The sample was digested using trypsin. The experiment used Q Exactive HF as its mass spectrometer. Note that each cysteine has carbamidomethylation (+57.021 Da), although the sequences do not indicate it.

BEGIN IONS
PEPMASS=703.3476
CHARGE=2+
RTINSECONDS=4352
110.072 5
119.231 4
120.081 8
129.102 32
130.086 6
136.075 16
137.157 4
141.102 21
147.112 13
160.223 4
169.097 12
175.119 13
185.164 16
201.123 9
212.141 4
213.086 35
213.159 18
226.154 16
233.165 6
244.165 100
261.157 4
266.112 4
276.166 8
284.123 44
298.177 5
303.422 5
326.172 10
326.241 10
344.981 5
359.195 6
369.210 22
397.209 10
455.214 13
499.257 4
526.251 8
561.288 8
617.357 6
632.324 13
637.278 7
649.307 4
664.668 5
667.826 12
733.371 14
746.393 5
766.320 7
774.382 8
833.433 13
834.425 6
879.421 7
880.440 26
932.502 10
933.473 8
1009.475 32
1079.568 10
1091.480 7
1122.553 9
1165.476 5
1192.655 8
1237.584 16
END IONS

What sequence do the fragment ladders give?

Neutral precursor mass: 1404.681 Da, from m/z 703.3476 at charge 2+.

From a start of water plus a proton (19.018), the y ions read from the C-terminal end:
y1 147.112: +128.094 = K
y2 244.165: +97.053 = P
y3 359.195: +115.030 = D
y5 561.288: +202.093 = a gap consistent with A + M, or T + T
y6 632.324: +71.036 = A
y7 733.371: +101.047 = T
y8 880.440: +147.069 = F
y9 1009.475: +129.035 = E
y10 1122.553: +113.078 = L/I
y11 1237.584: +115.031 = D
MH+ minus the last y ion: 168.10 = a gap consistent with A + P

b-ion series, N-terminus onward, starting at 1.007 (a proton):
b2 169.097: +168.090 = a gap consistent with A + P
b3 284.123: +115.026 = D
b4 397.209: +113.086 = L/I
b5 526.251: +129.042 = E

Combined: (168.090 Da)DLEFTA(202.093 Da)DPK. These steps give only the mass of each gap. L stands for leucine or isoleucine, which have the same mass.

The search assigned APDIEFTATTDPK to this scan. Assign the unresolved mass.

168.090 Da is AP, whose residues add up to 168.090.
202.093 Da is TT, whose residues add up to 202.095.
Whole peptide: calculated 1404.677 Da, measured 1404.681.

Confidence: 99%
Fragment matches:
- Imm-F, 120.081
- y1-H2O+, 129.102
- y1-NH3+, 130.086
- a2+, 141.102
- y1+, 147.112
- b2+, 169.097
- int. PD, 213.086
- y2-H2O+, 226.154
- y2+, 244.165
- b3-H2O+, 266.112
- b3+, 284.123
- int. PDI, 326.172
- y3+, 359.195
- a4+, 369.210
- b4+, 397.209
- int. PDIE, 455.214
- b5+, 526.251
- y5+, 561.288
- y6+, 632.324
- y12++, 667.826
- y7+, 733.371
- y8+, 880.440
- y9+, 1009.475
- y10+, 1122.553
- y11+, 1237.584
Probable co-eluting peptide: VLLFVTDNEKVK, 2+, precursor 702.91. Ions: b2+ 213.159, b3+ 326.241, y5+ 617.357, y7+ 833.433, y8+ 932.502, y9+ 1079.568, y10+ 1192.655